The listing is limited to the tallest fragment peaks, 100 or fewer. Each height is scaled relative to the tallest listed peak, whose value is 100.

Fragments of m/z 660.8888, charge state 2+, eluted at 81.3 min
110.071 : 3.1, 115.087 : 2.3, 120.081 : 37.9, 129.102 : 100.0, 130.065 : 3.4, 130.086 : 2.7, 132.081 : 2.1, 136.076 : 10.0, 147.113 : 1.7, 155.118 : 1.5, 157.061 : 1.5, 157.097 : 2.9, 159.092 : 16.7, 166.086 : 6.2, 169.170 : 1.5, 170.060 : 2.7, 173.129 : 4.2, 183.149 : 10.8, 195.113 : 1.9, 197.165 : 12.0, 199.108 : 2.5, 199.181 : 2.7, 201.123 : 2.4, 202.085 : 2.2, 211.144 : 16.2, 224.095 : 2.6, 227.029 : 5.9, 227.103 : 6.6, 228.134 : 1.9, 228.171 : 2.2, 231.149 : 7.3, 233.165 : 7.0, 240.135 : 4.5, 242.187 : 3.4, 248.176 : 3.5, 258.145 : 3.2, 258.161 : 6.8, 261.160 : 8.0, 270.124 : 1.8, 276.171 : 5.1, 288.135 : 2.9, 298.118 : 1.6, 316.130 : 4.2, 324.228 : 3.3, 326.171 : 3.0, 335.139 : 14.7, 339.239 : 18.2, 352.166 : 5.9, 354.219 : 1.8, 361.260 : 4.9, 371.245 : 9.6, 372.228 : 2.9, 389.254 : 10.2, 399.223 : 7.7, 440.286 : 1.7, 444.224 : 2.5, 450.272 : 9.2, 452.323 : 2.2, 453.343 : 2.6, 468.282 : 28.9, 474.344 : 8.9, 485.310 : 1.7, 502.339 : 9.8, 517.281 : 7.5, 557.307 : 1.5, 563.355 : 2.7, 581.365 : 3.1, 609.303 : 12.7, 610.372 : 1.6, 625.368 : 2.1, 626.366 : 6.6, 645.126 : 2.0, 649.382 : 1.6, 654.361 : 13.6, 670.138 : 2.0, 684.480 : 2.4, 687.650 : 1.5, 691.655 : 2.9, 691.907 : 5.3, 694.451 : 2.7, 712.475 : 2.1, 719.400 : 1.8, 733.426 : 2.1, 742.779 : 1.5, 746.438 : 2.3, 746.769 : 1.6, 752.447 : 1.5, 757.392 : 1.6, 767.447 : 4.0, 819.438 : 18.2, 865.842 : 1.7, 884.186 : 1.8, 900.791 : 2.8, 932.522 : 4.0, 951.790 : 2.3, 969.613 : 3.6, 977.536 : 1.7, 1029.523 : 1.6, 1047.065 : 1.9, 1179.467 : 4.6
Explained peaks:
120.081,imm. F
159.092,imm. W
166.086,y1
248.176,a2
258.161,b2-H2O
276.171,b2
324.228,internal IIP
339.239,internal PLK
352.166,y2
361.260,a3
371.245,b3-H2O
372.228,b3-NH3
389.254,b3
444.224,internal KEW
452.323,internal IPLK
468.282,internal PLKE
474.344,a4
485.310,b8++
502.339,b4
557.307,internal LKEW
609.303,y4
654.361,internal PLKEW
684.480,a6
712.475,b6
819.438,y6
932.522,y7
969.613,b8
Candidate: KFIIPLKEWF (99%)
Modifications: none | Elemental formula: C69H101N13O13 | Monoisotopic mass: 1319.7642 Da | Error: -0.9 ppm | Intensity explained: 40% | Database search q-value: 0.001 | Taxon: Homo sapiens | Precursor neutral mass: 1319.763 Da | Residues whose order the peaks leave open: K1-F2, P5-L6, K7-E8

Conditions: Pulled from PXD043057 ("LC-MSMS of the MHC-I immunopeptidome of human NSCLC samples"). Species: Homo sapiens. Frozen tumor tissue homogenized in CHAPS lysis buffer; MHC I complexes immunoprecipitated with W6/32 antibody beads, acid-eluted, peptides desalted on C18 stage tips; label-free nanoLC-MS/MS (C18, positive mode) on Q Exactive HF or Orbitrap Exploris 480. Sample conditions: material: lung tumor tissue; clinical group: non-small cell lung carcinoma; extract: MHC class I immunoprecipitation (W6/32), eluted peptides. No digest: the peptides were measured without adding a protease.